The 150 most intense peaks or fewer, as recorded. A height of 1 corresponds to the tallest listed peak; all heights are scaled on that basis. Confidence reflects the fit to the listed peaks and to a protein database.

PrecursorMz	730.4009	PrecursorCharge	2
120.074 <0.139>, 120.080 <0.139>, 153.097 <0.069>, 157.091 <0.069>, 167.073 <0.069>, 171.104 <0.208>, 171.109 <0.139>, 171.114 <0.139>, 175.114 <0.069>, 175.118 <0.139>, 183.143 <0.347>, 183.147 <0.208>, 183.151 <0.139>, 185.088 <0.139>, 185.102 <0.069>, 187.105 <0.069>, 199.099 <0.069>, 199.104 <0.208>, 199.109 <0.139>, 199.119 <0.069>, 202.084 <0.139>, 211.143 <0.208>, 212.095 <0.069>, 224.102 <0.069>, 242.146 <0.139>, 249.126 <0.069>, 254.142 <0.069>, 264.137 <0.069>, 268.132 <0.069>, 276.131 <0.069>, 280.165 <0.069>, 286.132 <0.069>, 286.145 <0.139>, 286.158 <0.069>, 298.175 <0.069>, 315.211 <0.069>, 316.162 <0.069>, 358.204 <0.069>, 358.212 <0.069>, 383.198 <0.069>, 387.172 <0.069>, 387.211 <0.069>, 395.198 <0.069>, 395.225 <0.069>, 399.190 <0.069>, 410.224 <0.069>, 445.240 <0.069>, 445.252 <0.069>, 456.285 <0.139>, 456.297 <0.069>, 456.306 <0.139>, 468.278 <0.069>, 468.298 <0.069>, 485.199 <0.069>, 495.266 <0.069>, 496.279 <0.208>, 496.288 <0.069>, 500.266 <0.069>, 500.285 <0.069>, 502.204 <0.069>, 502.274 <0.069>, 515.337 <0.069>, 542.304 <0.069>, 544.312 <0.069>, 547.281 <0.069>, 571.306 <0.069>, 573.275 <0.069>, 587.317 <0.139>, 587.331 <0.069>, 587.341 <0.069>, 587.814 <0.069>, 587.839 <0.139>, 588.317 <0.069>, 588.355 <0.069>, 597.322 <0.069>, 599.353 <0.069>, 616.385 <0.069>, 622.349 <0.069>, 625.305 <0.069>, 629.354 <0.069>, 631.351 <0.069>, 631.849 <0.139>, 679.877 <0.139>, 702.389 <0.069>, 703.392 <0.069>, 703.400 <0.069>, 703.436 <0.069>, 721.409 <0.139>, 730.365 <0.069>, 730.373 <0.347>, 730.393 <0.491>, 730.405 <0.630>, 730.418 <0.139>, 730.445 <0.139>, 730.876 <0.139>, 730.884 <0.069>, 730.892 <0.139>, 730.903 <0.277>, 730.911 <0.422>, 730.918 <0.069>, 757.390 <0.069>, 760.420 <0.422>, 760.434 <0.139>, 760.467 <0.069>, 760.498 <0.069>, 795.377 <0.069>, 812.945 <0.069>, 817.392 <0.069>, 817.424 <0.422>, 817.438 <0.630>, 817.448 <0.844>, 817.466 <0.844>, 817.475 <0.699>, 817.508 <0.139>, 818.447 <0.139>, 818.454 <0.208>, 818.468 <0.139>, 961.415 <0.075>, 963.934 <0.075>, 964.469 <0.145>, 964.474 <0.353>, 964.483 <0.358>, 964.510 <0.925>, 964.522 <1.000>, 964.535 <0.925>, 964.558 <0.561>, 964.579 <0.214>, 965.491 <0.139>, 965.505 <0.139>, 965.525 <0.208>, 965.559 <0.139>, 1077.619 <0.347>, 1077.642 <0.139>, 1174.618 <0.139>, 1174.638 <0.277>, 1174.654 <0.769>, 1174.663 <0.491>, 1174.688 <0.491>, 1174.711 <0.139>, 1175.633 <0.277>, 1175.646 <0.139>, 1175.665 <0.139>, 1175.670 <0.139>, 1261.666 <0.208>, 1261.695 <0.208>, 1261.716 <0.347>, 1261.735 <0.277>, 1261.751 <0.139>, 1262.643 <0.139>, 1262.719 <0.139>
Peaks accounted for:
* 175.118 = y1
* 515.337 = y5
* 616.385 = y6
* 703.400 = y7
* 760.434 = y8
* 817.448 = y9
* 964.522 = y10
* 1077.619 = y11
* 1174.654 = y12
* 587.839 = y12++
* 1261.695 = y13
* 631.351 = y13++
* 679.877 = y14++
* 199.109 = b2
* 286.145 = b3
* 383.198 = b4
* 496.279 = b5
* 757.390 = b8
* 599.353 = y6-NH3
* 622.349 = y13-H2O++
* 268.132 = b3-H2O
* 171.114 = a2
* 721.409 = precursor-H2O++
* 730.405 = precursor++
* 202.084 = int GGS
* 358.212 = int PIF
* 120.080 = imm(F)
Best candidate: TPSPIFGGSTGGLLR 99%
Modifications: none
Formula: C65H106N18O20
Error: +2.9 ppm
Cleavages seen: 11 of 14
Protein: Photosystem I reaction center subunit II, chloroplastic (psaD, Q39615)
Protein's organism: Chlamydomonas reinhardtii
Neutral mass: 1458.787 Da
Residues the ladder does not order: G11-L14

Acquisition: The biological material was derived from Chlamydomonas reinhardtii. Cell lysis, methanol-chloroform precipitation, trypsin digestion, C18 cleanup, Fe-IMAC phosphopeptide enrichment, nanoUPLC C18 separation, TripleTOF 5600, label-free. Proteolysis was carried out with trypsin. Tandem mass spectra were obtained on TripleTOF 5600.